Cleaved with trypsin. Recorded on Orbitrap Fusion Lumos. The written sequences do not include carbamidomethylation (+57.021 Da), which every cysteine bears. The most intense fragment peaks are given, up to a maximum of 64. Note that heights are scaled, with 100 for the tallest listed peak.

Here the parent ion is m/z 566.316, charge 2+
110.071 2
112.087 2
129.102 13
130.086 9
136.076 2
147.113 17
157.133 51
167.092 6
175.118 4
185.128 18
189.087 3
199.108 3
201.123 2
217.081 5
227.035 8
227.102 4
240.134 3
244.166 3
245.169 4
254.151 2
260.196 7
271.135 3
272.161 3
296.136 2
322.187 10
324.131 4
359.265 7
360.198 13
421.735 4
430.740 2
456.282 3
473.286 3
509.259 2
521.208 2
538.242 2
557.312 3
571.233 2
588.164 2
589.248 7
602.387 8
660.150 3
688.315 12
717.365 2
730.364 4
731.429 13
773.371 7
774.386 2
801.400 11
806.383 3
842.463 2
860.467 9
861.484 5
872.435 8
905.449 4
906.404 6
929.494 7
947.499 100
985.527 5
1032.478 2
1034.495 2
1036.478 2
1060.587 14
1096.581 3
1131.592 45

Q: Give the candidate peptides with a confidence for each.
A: ALSEEKDVLK
Match probability: 0.99

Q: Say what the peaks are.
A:
y1	147.113
y2	260.196
y3	359.265
y5	602.387
y6	731.429
y7	860.467
y7^2+	430.740
y8	947.499
y9	1060.587
b2	185.128
b3	272.161
b7	773.371
b8	872.435
b9	985.527
y1-H2O	129.102
y1-NH3	130.086
y4-H2O	456.282
y7-H2O	842.463
y7-H2O^2+	421.735
y8-H2O	929.494
b3-H2O	254.151
a2	157.133
a3	244.166
p-H2O^2+	557.312
int. SE-CO	189.087
int. LS	201.123
int. SE	217.081